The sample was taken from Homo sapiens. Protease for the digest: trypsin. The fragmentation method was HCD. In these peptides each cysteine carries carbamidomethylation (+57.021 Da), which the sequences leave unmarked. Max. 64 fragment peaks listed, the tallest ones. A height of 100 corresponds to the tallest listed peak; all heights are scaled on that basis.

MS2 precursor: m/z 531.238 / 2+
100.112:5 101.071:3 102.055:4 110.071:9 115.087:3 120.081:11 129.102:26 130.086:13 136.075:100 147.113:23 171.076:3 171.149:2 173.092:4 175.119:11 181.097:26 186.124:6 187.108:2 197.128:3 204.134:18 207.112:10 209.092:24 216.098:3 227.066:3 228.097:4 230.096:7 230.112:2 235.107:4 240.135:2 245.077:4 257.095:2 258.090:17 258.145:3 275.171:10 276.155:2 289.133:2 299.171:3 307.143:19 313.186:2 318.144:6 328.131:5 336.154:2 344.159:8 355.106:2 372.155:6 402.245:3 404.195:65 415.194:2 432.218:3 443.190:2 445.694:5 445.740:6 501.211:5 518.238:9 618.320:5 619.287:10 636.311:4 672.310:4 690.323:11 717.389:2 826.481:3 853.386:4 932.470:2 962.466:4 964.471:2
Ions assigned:
101.07 Q immonium
129.10 y(1)-H2O
130.09 y(1)-NH3
136.08 Y immonium
147.11 y(1)
173.09 int. AT
181.10 a(2)
207.11 int. YA-CO
209.09 b(2)
216.10 int. TN
230.10 int. PC-CO
235.11 int. YA
258.09 int. PC
289.13 y(2)-H2O
307.14 y(2)
318.14 int. YAT-H2O
336.15 int. YAT
344.16 a(3)
372.16 b(3)
404.20 y(3)
415.19 a(4)
443.19 b(4)
501.21 y(4)-NH3
518.24 y(4)
619.29 y(5)
672.31 y(6)-H2O
690.32 y(6)
853.39 y(7)
Ranking:
* (pyro)-QPYATNPCK	0.99
Mods: cyclisation to pyroglutamate on the N-terminus; Chemical formula: C46H68N12O15S; Theoretical neutral mass: 1060.4648 Da; Source protein: Low-density lipoprotein receptor-related protein 2 (LRP2, P98164); Location: 656-664; Neutral mass: 1060.461 Da; Stretches of unproven order: Q1-P2